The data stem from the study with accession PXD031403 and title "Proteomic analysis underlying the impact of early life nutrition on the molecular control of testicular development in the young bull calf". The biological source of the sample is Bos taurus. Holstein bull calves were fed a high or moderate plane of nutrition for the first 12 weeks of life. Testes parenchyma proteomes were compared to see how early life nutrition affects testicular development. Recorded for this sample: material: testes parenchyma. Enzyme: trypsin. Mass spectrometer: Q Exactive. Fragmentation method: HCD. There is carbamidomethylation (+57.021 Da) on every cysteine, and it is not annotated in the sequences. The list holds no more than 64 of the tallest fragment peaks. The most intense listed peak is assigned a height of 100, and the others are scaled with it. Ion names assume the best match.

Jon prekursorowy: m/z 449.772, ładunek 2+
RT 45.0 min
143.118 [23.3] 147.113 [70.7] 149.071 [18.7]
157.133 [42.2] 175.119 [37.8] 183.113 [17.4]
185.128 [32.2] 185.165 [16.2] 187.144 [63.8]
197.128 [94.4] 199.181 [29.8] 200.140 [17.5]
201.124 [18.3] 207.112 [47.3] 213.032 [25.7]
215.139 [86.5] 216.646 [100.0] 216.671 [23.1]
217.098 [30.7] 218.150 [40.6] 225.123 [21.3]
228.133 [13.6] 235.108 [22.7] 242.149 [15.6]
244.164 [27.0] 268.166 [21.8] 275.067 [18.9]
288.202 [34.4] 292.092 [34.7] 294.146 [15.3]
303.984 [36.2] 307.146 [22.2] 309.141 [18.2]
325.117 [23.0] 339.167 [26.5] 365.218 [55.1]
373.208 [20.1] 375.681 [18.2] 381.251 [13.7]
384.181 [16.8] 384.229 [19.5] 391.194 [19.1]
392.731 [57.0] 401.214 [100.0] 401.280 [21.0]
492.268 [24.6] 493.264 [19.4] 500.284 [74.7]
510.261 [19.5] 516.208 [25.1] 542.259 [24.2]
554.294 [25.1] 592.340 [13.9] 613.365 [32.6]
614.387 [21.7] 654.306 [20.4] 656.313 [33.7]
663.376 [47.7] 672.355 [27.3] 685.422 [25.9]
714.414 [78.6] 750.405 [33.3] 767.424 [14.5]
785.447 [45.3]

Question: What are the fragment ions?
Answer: 175.119 = y1+; 401.214 = y3+; 500.284 = y4+; 613.365 = y5+; 714.414 = y6+; 785.447 = y7+; 185.128 = b2+; 268.166 = b3-H2O+; 381.251 = b4-H2O+; 157.133 = a2+

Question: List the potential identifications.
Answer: LATLVPER [99%]

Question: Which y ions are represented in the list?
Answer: y1, y3, y4, y5, y6 and y7.